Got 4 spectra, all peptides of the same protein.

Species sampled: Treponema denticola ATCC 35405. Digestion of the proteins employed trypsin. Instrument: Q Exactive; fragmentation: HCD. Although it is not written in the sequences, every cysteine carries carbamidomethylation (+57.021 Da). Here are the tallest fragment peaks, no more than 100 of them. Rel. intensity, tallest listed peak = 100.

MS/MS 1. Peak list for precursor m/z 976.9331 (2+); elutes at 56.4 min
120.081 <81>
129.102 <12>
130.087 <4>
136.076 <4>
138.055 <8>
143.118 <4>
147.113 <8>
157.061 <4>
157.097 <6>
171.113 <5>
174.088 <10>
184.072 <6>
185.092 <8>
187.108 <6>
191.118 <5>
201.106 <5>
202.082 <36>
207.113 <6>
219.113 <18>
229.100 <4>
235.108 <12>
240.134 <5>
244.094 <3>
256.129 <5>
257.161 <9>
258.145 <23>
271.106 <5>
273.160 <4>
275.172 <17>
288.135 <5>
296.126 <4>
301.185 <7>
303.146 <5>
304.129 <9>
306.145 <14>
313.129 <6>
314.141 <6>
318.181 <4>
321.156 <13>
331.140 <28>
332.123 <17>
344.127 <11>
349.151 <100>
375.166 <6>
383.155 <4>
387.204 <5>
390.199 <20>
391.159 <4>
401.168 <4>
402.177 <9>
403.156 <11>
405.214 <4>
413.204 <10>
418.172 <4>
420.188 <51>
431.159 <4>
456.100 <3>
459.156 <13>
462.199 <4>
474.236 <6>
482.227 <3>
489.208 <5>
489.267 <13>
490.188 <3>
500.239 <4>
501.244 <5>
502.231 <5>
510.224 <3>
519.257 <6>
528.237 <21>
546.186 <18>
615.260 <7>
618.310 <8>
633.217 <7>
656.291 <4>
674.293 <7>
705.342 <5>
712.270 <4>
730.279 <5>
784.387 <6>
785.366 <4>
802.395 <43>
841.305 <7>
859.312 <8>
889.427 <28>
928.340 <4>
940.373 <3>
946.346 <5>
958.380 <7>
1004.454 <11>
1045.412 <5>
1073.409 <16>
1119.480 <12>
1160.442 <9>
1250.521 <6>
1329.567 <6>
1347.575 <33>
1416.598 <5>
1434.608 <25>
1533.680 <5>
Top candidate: NSFAVSPMDDSPSEVDQK
Estimated confidence: very strong, 99%
Alternative assignments: none found
Annotated peaks:
- 147.11: y1 +K
- 275.17: y2 +Q
- 390.20: y3 +D
- 489.27: y4 +V
- 618.31: y5 +E
- 705.34: y6 +S
- 802.40: y7 +P
- 889.43: y8 +S
- 1004.45: y9 +D
- 1119.48: y10 +D
- 1250.52: y11 +M
- 1347.58: y12 +P
- 674.29: y12++
- 1434.61: y13 +S
- 1533.68: y14 +V
- 202.08: b2 +NS
- 349.15: b3 +F
- 420.19: b4 +A
- 519.26: b5 +V
- 129.10: y1-H2O
- 130.09: y1-NH3
- 257.16: y2-H2O
- 258.15: y2-NH3
- 784.39: y7-H2O
- 785.37: y7-NH3
- 1329.57: y12-H2O
- 1416.60: y13-H2O
- 184.07: b2-H2O
- 331.14: b3-H2O
- 332.12: b3-NH3
- 402.18: b4-H2O
- 501.24: b5-H2O
- 502.23: b5-NH3
- 174.09: a2
- 321.16: a3
- 143.12: internal-AV-CO
- 157.10: internal-SP-CO
- 171.11: internal-AV
- 185.09: internal-SP
- 187.11: internal-VS
- 191.12: internal-FA-CO
- 201.11: internal-PM-CO
- 207.11: internal-SF-CO
- 219.11: internal-FA
- 229.10: internal-PM
- 235.11: internal-SF
- 244.09: internal-DQ
- 288.14: internal-SFA-H2O
- 306.15: internal-SFA
- 318.18: internal-FAV
- 344.13: internal-PMD
- 401.17: internal-SPSE
- 405.21: internal-SFAV
- 413.20: internal-PSEV
- 431.16: internal-SPMD
- 459.16: internal-PMDD
- 546.19: internal-PMDDS
- 656.29: internal-PSEVDQ
- 120.08: Imm-F

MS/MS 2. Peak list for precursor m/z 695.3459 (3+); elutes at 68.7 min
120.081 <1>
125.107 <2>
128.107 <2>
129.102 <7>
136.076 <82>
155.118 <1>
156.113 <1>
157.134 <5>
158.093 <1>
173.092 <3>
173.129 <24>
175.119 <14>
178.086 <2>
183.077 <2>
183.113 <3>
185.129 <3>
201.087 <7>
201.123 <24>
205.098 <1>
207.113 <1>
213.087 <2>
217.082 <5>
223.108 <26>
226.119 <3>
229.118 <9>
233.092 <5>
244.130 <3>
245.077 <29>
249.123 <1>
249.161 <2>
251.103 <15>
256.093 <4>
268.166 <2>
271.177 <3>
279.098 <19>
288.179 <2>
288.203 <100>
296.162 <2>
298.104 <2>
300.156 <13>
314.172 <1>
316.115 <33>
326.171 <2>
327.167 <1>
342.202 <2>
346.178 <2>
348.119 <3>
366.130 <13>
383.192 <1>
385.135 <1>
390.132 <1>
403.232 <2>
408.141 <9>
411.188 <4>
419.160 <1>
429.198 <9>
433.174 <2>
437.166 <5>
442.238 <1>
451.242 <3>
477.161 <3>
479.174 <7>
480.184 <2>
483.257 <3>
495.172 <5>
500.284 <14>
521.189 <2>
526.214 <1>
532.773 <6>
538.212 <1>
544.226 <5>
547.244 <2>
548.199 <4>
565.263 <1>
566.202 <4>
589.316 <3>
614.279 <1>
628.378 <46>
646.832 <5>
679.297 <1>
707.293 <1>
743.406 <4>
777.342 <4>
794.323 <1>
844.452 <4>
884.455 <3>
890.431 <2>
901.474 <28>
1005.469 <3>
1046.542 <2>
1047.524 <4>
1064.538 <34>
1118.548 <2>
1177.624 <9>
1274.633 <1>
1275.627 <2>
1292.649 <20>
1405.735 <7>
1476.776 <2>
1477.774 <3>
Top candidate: ISYDEAIDIYGTDKPDLR
Estimated confidence: very strong, 99%
Alternative assignments: none found
Annotated peaks:
- 175.12: y1 +R
- 288.20: y2 +L
- 403.23: y3 +D
- 500.28: y4 +P
- 628.38: y5 +K
- 743.41: y6 +D
- 844.45: y7 +T
- 901.47: y8 +G
- 451.24: y8++
- 1064.54: y9 +Y
- 532.77: y9++
- 1177.62: y10 +I
- 589.32: y10++
- 1292.65: y11 +D
- 646.83: y11++
- 1405.74: y12 +I
- 1476.78: y13 +A
- 201.12: b2 +IS
- 679.30: b6
- 158.09: y1-NH3
- 271.18: y2-NH3
- 483.26: y4-NH3
- 884.46: y8-NH3
- 442.24: y8-H2O++
- 1274.63: y11-H2O
- 1275.63: y11-NH3
- 183.11: b2-H2O
- 346.18: b3-H2O
- 173.13: a2
- 157.13: internal-AI-CO
- 173.09: internal-EA-CO
- 183.08: internal-EA-H2O
- 185.13: internal-AI
- 201.09: internal-EA
- 213.09: internal-PD
- 217.08: internal-TD
- 223.11: internal-SY-CO
- 229.12: internal-ID
- 233.09: internal-SY-H2O
- 244.13: internal-DK
- 245.08: internal-DE
- 251.10: internal-SY
- 279.10: internal-YD
- 296.16: internal-EAI-H2O
- 298.10: internal-DEA-H2O
- 300.16: internal-AID
- 314.17: internal-EAI
- 316.12: internal-DEA
- 326.17: internal-PDL
- 342.20: internal-IDI
- 348.12: internal-SYD-H2O
- 366.13: internal-SYD
- 390.13: internal-YDE-H2O
- 408.14: internal-YDE
- 429.20: internal-DEAI
- 437.17: internal-YGTD
- 495.17: internal-SYDE
- 136.08: Imm-Y
- 1477.77: y13 M+1

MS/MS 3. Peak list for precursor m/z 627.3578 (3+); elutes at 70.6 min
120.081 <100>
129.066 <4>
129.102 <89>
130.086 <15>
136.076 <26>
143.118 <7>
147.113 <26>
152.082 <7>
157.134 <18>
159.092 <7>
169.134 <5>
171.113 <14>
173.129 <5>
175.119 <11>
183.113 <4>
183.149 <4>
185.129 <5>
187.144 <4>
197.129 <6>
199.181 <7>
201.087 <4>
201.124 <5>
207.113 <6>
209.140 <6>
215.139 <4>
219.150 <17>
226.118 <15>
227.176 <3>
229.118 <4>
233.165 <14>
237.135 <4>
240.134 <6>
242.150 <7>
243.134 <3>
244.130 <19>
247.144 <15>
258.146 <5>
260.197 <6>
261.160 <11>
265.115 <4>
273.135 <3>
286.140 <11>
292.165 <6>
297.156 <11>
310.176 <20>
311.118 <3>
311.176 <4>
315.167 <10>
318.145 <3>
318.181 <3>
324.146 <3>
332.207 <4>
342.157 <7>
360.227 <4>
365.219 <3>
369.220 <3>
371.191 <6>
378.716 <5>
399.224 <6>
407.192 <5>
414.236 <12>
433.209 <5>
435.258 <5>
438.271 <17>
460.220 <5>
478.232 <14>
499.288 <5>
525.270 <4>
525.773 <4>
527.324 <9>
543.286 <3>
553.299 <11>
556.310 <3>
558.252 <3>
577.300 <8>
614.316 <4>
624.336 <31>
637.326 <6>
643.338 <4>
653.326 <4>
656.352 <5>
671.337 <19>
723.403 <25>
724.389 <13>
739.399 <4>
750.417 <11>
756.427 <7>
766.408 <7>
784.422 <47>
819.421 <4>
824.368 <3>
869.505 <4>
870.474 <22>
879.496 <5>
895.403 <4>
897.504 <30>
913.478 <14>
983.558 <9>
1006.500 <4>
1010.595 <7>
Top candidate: LGAEKGDLILFVADKYK
Estimated confidence: very strong, 99%
Alternative assignments: none found
Annotated peaks:
- 147.11: y1 +K
- 310.18: y2 +Y
- 438.27: y3 +K
- 553.30: y4 +D
- 624.34: y5 +A
- 723.40: y6 +V
- 870.47: y7 +F
- 983.56: y8 +L
- 171.11: b2 +LG
- 242.15: b3 +A
- 371.19: b4 +E
- 499.29: b5 +K
- 556.31: b6 +G
- 671.34: b7 +D
- 784.42: b8 +L
- 897.50: b9 +I
- 1010.60: b10 +L
- 129.10: y1-H2O
- 130.09: y1-NH3
- 292.17: y2-H2O
- 653.33: b7-H2O
- 766.41: b8-H2O
- 879.50: b9-H2O
- 143.12: a2
- 643.34: a7
- 756.43: a8
- 869.51: a9
- 129.07: internal-GA
- 199.18: internal-LI-CO
- 201.09: internal-AE
- 201.12: internal-DL-CO
- 219.15: internal-FV-CO
- 227.18: internal-LI
- 229.12: internal-DL
- 233.17: internal-LF-CO
- 240.13: internal-EK-H2O
- 244.13: internal-DK
- 247.14: internal-FV
- 258.15: internal-EK
- 261.16: internal-LF
- 286.14: internal-GDL
- 297.16: internal-EKG-H2O
- 315.17: internal-EKG
- 318.18: internal-FVA
- 360.23: internal-LFV
- 399.22: internal-GDLI
- 407.19: internal-DKY
- 414.24: internal-KGDL
- 433.21: internal-FVAD
- 478.23: internal-ADKY
- 120.08: Imm-F
- 136.08: Imm-Y

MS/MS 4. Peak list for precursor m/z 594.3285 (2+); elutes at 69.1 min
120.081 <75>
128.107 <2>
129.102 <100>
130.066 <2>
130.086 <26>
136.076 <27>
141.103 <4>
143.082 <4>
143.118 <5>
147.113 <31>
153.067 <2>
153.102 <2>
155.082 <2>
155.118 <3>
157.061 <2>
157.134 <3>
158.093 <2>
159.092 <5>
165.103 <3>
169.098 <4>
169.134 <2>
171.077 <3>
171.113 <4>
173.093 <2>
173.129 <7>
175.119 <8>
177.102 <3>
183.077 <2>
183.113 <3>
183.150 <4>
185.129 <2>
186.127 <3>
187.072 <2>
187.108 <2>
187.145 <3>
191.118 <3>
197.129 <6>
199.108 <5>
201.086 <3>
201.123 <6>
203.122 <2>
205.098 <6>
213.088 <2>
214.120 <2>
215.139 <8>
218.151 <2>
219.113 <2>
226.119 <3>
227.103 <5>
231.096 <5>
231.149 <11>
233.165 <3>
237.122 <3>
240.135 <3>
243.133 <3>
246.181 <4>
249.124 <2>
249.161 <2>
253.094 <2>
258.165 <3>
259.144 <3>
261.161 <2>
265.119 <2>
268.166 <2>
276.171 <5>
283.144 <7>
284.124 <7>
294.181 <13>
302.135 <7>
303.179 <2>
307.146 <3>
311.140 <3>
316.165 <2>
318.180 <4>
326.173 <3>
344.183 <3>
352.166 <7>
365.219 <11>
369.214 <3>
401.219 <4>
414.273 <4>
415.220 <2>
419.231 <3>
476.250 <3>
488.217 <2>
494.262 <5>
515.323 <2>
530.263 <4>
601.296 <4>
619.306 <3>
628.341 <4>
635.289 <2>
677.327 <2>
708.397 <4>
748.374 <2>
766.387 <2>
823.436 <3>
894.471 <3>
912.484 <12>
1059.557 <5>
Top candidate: KFGFLTEAFK
Estimated confidence: very strong, 99%
Alternative assignments: none found
Annotated peaks:
- 147.11: y1 +K
- 294.18: y2 +F
- 365.22: y3 +A
- 494.26: y4 +E
- 708.40: y6 +LT
- 912.48: y8 +GF
- 1059.56: y9 +F
- 276.17: b2 +KF
- 823.44: b7
- 894.47: b8 +A
- 129.10: y1-H2O
- 130.09: y1-NH3
- 476.25: y4-H2O
- 419.23: y7-H2O++
- 259.14: b2-NH3
- 316.17: b3-NH3
- 284.12: internal-TEA-H2O
- 302.14: internal-TEA
- 318.18: internal-GFL
- 326.17: internal-LTE-H2O
- 344.18: internal-LTE
- 352.17: internal-FGF
- 415.22: internal-LTEA
- 120.08: Imm-F

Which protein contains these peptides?
Aspartate--tRNA(Asp/Asn) ligase (aspS, Q73MC2).

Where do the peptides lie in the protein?
ISYDEAIDIYGTDKPDLR (278-295), LGAEKGDLILFVADKYK (388-404), KFGFLTEAFK (518-527), NSFAVSPMDDSPSEVDQK (562-579).

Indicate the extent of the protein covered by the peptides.
They cover 63 of 590 residues (11%).